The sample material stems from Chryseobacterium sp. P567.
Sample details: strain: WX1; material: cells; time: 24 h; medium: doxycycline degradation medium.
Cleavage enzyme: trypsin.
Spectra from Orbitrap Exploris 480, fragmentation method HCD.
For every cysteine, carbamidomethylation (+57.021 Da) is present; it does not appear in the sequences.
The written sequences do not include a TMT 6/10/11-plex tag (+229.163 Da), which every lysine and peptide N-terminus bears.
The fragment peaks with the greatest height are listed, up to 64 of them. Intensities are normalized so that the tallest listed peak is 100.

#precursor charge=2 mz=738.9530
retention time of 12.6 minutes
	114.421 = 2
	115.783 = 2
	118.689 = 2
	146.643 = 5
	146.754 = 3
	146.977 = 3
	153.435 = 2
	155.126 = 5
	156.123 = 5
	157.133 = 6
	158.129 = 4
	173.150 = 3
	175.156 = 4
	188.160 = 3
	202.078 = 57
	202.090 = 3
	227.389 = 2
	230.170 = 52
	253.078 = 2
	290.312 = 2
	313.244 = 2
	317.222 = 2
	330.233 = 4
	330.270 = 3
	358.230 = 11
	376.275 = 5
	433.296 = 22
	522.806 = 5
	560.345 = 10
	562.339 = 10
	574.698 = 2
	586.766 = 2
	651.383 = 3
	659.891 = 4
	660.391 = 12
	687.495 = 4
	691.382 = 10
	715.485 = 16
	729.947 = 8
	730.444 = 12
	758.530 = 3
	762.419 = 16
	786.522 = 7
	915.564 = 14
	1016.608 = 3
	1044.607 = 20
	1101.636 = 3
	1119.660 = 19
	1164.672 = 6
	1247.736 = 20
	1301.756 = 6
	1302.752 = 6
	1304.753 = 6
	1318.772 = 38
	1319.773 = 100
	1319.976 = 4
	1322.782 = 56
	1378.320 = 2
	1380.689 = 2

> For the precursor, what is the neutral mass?
1475.891 Da, from (m/z − 1.00728) × 2.

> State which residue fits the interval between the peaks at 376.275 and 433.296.
The difference is 57.021, which corresponds to glycine (G), residue mass 57.021.

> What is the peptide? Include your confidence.
#1 QKAEEGK | 99%

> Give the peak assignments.
ion	m/z
intact tag	230.170
y2	433.296
b5	1044.607
y5	762.419
b2	715.485
b4	915.564
precursor-NH3++	730.444
b1	358.230
y6++	560.345
y3	562.339
y4	691.382
precursor-H2O++	729.947
b3	786.522
b5++	522.806
y1	376.275
a1	330.233
a2	687.495
a3	758.530
a5	1016.608
b6	1101.636

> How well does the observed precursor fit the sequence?
The mass error is -0.1 ppm, as the calculated m/z is 738.9531.

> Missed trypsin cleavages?
1 missed: after K2.

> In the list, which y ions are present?
y1, y2, y3, y4, y5 and y6.

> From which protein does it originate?
Glycerol kinase (glpK, A0A411DNH5, Chryseobacterium indologenes), residues 153 to 159.